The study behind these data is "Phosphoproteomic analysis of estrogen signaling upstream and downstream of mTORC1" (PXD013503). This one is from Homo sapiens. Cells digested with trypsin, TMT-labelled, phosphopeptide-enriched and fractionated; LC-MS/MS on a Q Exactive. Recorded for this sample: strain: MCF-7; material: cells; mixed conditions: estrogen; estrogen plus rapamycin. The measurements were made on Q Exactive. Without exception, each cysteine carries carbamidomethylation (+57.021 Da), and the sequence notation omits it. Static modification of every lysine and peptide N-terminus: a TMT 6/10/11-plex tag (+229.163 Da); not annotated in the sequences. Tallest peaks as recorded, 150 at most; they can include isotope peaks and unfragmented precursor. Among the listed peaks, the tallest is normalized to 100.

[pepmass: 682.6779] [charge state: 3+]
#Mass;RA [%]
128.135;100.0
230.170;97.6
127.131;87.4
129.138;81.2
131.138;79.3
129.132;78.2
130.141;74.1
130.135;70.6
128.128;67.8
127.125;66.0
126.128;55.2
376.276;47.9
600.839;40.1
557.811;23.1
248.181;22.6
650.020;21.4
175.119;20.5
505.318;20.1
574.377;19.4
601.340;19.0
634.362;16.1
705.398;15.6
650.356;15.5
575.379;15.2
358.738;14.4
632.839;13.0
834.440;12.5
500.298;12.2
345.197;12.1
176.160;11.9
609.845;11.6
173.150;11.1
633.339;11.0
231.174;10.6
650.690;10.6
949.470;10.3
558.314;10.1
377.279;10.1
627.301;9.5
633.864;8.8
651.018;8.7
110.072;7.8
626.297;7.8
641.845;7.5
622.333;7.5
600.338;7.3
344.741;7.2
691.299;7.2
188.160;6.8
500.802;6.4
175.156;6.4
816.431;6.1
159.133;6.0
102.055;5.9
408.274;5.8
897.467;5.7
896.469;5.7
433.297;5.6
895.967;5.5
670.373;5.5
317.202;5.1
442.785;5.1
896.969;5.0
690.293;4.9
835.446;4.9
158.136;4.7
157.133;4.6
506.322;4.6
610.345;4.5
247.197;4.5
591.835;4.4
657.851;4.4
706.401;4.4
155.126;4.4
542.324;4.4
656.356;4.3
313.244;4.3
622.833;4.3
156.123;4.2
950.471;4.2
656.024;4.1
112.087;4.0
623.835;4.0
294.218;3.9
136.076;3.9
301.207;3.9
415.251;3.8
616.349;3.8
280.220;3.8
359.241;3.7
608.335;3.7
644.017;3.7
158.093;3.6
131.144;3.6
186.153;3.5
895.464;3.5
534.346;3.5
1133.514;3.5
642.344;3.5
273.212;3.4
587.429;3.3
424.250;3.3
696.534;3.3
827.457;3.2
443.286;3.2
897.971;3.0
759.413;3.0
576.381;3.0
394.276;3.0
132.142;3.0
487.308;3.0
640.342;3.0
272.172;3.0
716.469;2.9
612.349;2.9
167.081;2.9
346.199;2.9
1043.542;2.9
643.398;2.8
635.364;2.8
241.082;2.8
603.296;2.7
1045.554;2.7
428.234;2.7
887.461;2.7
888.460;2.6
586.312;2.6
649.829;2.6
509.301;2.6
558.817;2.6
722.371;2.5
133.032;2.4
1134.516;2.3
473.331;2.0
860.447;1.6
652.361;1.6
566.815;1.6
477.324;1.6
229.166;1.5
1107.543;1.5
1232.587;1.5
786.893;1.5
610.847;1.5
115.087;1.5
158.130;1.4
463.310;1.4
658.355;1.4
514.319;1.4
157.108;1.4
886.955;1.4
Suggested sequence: KEVS(+79.97)DDEAEEK (prob. 0.99)
Chemical formula: C75[13C]12H144N16[15N]3O34P; Precursor error: -2.7 ppm; Measured neutral mass: 2045.012 Da; Order not fixed by the main ion series: S4-D5
Fragment matches:
y(1): 376.276
y(2): 505.318
y(3): 634.362
y(4): 705.398
y(5): 834.440
y(6): 949.470
b(1): 587.429
b(1)²⁺: 294.218
b(2): 716.469
b(2)²⁺: 358.738
b(3)²⁺: 408.274
y(2)-H2O: 487.308
y(3)-H2O: 616.349
y(5)-H2O: 816.431
y(8)-H3PO4: 1133.514
y(9)-H3PO4: 1232.587
b(4)-H3PO4²⁺: 442.785
b(5)-H3PO4²⁺: 500.298
b(6)-H3PO4²⁺: 557.811
b(7)-H3PO4²⁺: 622.333
b(8)-H3PO4²⁺: 657.851
b(9)-H3PO4²⁺: 722.371
b(10)-H3PO4²⁺: 786.893
precursor-H3PO4³⁺: 650.020
immonium E: 102.055
whole tag: 230.170
tag reporter: 126.128
tag reporter: 127.125
tag reporter: 127.131
tag reporter: 128.128
tag reporter: 128.135
tag reporter: 129.132
tag reporter: 129.138
tag reporter: 130.135
tag reporter: 130.141
tag reporter: 131.138
tag reporter: 131.144
tag reporter isotope: 132.142
whole tag isotope: 231.174
b(2)²⁺ isotope: 359.241
y(1) isotope: 377.279
b(4)-H3PO4²⁺ isotope: 443.286
b(5)-H3PO4²⁺ isotope: 500.802
y(2) isotope: 506.322
b(6)-H3PO4²⁺ isotope: 558.314
b(6)-H3PO4²⁺ 2nd isotope: 558.817
b(7)-H3PO4²⁺ isotope: 622.833
y(3) isotope: 635.364
precursor-H3PO4³⁺ isotope: 650.356
precursor-H3PO4³⁺ 2nd isotope: 650.690
precursor-H3PO4³⁺ 3rd isotope: 651.018
b(8)-H3PO4²⁺ isotope: 658.355
y(4) isotope: 706.401
y(5) isotope: 835.446
y(6) isotope: 950.471
y(8)-H3PO4 isotope: 1134.516